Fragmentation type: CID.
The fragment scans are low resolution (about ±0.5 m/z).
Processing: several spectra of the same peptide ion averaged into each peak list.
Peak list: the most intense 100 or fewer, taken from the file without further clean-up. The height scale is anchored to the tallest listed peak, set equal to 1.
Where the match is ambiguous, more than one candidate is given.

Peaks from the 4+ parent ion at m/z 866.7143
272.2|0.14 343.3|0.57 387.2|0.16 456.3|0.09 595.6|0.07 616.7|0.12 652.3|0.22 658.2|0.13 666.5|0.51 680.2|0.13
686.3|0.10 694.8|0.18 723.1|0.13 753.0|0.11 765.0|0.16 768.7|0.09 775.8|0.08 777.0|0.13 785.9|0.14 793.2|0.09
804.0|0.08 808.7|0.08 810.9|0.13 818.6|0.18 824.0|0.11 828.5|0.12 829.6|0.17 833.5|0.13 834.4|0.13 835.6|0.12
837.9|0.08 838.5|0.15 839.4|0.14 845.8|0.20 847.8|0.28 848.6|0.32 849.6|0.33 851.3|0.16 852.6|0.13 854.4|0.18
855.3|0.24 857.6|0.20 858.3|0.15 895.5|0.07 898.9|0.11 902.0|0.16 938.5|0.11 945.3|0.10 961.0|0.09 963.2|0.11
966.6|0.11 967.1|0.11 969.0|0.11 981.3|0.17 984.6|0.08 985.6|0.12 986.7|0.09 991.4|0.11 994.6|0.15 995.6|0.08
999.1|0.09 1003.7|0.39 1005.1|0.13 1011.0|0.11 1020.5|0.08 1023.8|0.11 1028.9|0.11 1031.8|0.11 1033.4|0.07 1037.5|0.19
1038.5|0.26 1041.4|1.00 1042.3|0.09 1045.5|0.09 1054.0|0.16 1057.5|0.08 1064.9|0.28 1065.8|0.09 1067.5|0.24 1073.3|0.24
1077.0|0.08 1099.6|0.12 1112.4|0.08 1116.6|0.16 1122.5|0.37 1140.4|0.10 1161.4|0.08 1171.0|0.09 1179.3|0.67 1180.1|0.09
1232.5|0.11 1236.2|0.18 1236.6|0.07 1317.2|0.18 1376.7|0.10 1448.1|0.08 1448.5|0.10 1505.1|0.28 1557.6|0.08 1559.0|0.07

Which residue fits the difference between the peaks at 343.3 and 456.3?
Here the gap is 113.0, a match for leucine or isoleucine (L/I) with its residue mass of 113.1.

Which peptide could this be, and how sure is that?
NFSNHWIFWVGPFIGSALAVLIYDFILAPR, 0.99

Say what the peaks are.
272.2 y(2)
343.3 y(3)
456.3 y(4)
666.5 b(10)++
694.8 b(11)++
902.0 b(15)++
981.3 b(17)++ or y(18)-H2O++
994.6 y(8)
995.6 y(8) 13C
1033.4 y(27)-H2O+++
1037.5 b(18)++
1038.5 y(19)++
1067.5 y(20)++
1073.3 b(19)++
1116.6 y(21)++
1122.5 b(20)++
1179.3 b(21)++
1232.5 b(9)
1317.2 b(23)++
1448.5 b(25)++
1505.1 b(26)++